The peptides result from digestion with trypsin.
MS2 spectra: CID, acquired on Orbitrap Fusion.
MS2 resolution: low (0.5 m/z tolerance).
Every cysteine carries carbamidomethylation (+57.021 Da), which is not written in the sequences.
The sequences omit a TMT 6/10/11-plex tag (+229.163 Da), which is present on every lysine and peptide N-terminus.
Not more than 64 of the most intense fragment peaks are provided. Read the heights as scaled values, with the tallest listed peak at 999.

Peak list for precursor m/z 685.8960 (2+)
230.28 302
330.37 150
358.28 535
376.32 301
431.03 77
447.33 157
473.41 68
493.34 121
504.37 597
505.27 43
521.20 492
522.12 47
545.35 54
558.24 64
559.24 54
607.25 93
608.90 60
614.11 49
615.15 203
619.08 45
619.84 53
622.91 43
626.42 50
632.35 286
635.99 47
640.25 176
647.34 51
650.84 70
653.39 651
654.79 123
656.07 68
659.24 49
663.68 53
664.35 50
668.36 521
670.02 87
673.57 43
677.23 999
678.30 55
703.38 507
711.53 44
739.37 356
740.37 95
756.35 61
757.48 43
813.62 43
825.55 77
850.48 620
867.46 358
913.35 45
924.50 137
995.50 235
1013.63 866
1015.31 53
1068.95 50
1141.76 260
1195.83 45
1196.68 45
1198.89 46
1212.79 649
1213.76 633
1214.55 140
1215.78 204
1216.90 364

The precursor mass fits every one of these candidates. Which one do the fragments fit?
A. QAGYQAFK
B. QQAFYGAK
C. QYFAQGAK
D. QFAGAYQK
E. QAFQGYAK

The answer is C. Matches among the b and y ions: 4 for A, 8 for B, 14 for C, 7 for D and 6 for E.

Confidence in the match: 0.99
Peak assignments: [(677.23, "parent-H2O++"), (1013.63, "y7"), (850.48, "y6"), (504.37, "y3"), (358.28, "b1"), (668.36, "b3"), (703.38, "y5"), (521.20, "b2"), (867.46, "b5"), (739.37, "b4"), (376.32, "y1"), (632.35, "y4"), (995.50, "b7"), (640.25, "a3"), (447.33, "y2"), (330.37, "a1"), (924.50, "b6"), (493.34, "a2"), (740.37, "b4 13C"), (522.12, "b2 13C"), (505.27, "y3 13C")]